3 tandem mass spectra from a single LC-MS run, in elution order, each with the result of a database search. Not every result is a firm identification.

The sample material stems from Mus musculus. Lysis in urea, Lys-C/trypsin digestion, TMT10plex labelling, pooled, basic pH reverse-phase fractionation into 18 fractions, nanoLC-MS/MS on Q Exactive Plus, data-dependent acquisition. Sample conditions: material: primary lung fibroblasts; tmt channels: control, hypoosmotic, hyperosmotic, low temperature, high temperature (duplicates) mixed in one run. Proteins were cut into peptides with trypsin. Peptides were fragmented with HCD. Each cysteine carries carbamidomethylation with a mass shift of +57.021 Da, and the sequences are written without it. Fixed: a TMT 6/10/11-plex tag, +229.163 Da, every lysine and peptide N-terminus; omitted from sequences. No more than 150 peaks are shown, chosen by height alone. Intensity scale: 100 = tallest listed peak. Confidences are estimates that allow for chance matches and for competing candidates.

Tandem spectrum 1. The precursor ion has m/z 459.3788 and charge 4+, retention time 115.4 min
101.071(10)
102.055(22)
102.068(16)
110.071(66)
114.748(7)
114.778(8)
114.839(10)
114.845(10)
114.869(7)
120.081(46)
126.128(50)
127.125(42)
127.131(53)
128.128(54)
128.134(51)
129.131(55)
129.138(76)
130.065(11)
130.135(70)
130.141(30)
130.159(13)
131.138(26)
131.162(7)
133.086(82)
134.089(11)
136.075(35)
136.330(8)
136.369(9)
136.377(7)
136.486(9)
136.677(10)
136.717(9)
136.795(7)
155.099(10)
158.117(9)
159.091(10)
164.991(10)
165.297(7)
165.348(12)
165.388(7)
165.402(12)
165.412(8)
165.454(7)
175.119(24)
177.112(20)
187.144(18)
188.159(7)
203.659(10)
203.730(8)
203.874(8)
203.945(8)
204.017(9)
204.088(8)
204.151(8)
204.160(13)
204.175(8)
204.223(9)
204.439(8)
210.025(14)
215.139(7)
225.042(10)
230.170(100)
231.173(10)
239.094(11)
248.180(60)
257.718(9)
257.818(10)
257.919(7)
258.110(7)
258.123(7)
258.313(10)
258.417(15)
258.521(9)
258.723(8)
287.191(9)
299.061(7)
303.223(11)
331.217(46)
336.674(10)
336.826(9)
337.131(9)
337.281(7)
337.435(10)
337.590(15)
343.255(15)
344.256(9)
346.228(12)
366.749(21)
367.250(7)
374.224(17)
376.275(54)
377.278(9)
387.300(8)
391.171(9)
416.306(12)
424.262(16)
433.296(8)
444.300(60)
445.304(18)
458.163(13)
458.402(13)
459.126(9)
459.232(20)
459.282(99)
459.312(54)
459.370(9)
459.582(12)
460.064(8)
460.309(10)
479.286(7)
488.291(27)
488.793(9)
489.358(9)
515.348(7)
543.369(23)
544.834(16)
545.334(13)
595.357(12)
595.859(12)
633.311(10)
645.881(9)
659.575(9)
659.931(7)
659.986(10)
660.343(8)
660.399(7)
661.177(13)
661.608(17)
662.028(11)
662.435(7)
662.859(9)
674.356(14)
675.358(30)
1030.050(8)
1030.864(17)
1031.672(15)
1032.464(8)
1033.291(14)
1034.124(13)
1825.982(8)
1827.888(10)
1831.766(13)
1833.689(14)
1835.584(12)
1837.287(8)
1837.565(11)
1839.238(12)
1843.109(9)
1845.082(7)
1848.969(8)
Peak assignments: no ion series assigned
First choice: no confident match

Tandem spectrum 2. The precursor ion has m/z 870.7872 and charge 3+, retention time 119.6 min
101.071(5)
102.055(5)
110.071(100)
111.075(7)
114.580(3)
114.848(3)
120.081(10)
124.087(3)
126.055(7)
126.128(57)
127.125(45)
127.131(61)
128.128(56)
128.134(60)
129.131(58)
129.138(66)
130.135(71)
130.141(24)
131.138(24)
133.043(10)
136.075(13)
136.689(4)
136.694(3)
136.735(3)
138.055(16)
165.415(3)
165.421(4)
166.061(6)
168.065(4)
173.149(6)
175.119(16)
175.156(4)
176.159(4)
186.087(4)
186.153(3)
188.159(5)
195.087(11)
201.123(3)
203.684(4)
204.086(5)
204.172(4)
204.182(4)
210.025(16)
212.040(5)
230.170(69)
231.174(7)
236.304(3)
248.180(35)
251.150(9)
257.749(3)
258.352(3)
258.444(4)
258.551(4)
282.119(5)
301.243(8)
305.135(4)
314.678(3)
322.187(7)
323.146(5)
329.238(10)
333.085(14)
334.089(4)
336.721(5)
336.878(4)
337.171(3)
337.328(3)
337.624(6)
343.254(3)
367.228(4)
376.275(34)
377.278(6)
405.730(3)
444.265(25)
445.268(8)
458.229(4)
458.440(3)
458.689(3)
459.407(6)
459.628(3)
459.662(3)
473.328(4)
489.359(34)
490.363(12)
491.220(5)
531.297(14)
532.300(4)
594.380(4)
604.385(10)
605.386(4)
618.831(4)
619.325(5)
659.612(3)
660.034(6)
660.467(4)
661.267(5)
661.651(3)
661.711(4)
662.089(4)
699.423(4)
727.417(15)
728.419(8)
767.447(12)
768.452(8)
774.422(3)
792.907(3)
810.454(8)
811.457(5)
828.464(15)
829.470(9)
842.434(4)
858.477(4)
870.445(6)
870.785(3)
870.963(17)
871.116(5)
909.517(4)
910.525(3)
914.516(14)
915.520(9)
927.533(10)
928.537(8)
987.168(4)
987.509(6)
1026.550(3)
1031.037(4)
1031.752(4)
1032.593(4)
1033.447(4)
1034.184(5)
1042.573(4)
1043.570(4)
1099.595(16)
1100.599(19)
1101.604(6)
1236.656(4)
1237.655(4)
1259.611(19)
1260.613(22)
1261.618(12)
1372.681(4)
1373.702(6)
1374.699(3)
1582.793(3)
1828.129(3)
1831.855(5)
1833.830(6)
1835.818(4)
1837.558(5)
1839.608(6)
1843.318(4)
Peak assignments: no ion series assigned
First choice: no reliable match

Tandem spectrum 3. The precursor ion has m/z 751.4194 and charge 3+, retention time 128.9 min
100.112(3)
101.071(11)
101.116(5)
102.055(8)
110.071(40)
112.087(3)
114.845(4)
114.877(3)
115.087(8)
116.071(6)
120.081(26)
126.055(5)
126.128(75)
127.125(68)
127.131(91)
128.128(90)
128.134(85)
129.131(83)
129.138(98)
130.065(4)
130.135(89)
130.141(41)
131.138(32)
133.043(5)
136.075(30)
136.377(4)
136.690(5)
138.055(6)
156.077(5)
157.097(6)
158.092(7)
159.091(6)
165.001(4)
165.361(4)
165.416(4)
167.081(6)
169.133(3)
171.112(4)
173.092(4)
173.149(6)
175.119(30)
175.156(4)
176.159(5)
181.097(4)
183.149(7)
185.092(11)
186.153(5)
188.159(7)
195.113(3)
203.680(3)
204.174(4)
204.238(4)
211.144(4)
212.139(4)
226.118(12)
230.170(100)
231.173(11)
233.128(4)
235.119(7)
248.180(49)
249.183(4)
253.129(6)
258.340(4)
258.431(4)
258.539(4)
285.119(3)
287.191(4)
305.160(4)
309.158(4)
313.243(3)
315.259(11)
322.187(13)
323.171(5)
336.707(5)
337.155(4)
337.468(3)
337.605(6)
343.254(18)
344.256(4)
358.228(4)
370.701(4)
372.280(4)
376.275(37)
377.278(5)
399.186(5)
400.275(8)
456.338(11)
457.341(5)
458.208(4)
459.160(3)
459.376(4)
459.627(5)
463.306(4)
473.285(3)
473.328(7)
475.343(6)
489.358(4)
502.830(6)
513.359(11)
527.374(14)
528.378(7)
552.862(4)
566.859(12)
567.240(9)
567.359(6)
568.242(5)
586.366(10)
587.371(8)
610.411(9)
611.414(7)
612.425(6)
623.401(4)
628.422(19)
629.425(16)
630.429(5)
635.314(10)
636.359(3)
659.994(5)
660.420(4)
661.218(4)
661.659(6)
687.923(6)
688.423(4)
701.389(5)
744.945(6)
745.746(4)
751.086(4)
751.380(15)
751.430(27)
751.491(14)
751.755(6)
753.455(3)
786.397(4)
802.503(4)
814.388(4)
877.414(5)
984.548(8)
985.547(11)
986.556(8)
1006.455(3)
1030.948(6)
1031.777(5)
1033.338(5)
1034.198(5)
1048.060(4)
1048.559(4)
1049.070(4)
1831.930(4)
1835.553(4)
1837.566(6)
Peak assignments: no ion series assigned
First choice: no confident match